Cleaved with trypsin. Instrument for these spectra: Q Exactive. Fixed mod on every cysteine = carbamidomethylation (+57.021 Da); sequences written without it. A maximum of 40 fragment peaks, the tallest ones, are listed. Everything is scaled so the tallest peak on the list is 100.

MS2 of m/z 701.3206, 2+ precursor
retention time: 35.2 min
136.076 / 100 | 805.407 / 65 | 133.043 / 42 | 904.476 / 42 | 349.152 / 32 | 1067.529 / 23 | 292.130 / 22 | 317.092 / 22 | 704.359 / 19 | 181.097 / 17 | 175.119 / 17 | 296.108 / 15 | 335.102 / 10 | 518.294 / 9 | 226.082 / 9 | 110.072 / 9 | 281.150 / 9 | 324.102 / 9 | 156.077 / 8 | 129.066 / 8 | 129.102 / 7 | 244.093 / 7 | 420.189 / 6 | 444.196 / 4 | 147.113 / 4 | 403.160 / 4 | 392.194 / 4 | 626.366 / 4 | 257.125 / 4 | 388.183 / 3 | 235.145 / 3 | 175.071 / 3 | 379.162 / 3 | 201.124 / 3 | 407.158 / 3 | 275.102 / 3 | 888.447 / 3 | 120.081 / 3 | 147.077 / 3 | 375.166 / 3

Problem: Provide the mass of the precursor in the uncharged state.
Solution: With 1.00728 as the proton mass, (m/z − 1.00728) × 2 = 1400.627 Da.

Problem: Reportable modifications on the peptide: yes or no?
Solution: No, none to report.

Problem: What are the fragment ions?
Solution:
immonium C(cam): 133.043
immonium Y: 136.076
a2+: 147.077
b2+: 175.071
y1+: 175.119
int VT: 201.124
int CY-CO: 296.108
b3-H2O+: 317.092
int CY: 324.102
b3+: 335.102
y3-NH3+: 388.183
y4+: 518.294
y6+: 704.359
y7+: 805.407
y8+: 904.476
y9+: 1067.529

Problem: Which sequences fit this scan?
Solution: SSCYVTGEITER
Conf.: very high, 99%

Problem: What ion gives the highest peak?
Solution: m/z 136.076 is immonium Y: the immonium ion of tyrosine.

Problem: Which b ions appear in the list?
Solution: b2 and b3.

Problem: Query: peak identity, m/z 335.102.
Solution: m/z 335.102 = b3+; the first 3 residues (SSC), charge 1+.

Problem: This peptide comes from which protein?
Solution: Glutamate racemase (murI, A0AA87NQK6, Treponema medium), residues 231 to 242.